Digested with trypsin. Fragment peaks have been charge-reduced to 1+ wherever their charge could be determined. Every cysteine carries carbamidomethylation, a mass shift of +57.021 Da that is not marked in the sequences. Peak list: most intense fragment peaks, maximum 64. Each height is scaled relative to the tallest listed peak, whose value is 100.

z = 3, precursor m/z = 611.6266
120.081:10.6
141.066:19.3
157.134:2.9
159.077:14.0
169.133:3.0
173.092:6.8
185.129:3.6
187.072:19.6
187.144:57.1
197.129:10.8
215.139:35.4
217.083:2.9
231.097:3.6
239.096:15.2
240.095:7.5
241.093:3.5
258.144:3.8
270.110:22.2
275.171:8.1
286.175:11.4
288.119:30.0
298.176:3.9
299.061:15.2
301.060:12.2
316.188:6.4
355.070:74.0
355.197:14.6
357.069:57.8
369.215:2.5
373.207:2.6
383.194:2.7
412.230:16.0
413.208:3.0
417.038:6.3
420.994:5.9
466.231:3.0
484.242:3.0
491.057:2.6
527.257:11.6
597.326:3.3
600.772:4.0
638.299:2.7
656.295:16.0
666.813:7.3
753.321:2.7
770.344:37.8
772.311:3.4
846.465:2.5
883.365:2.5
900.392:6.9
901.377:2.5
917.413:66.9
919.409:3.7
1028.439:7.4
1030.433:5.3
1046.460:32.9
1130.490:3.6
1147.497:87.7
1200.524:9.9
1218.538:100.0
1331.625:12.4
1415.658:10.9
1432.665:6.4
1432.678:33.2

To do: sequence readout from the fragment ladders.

The uncharged mass of the precursor at m/z 611.6266 (3+) is 1831.858 Da.

y series (read from the C-terminus; start 19.018, water plus a proton):
y2 275.171: +256.153 = perhaps K + Q (order unknown)
y3 412.230: +137.059 = H
y4 527.257: +115.027 = D
y5 656.295: +129.038 = E
y6 770.344: +114.049 = N
y7 917.413: +147.069 = F
y8 1046.460: +129.047 = E
y9 1147.497: +101.037 = T
y10 1218.538: +71.041 = A
y11 1331.625: +113.087 = L/I
y12 1432.665: +101.040 = T
Subtracting the last y ion from MH+: 400.20 = an open gap

The b ladder begins at 1.007 (a proton) and is read from the N-terminus:
b 187.072: +186.065 = perhaps W, or A + D, or E + G (order unknown)
b 288.119: +101.047 = T

From b 288.119, y 1432.665 and the neutral mass: 113.09 = L/I

Result: (186.065 Da)TLTLATEFNEDH(256.153 Da), incomplete where a mass is shown. Any L could be I.

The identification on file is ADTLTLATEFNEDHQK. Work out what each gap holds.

AD accounts for the 186.065 gap (calc. 186.064).
QK accounts for the 256.153 gap (calc. 256.154).
The whole peptide comes to 1831.859 Da, against 1831.858 measured.

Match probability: 99%
Annotation:
1218.538,y_10
1147.497,y_9
917.413,y_7
187.144,internal TL-CO
770.344,y_6
215.139,internal TL
1046.460,y_8
288.119,b_3
270.110,b_3-H2O
187.072,b_2
412.230,y_3
656.295,y_5
159.077,a_2
1331.625,y_11
527.257,y_4
286.175,internal TLA
197.129,internal TL-H2O
120.081,imm(F)
1200.524,y_10-H2O
275.171,y_2
1028.439,y_8-H2O
900.392,y_7-NH3
173.092,internal AT
316.188,internal TLT
1432.665,y_12
600.772,y_10-H2O++
298.176,internal TLT-H2O
258.144,y_2-NH3
185.129,internal LA
231.097,internal TE
597.326,b_6-H2O
484.242,b_5-H2O
157.134,internal LA-CO
217.083,internal DT
753.321,y_6-NH3
383.194,b_4-H2O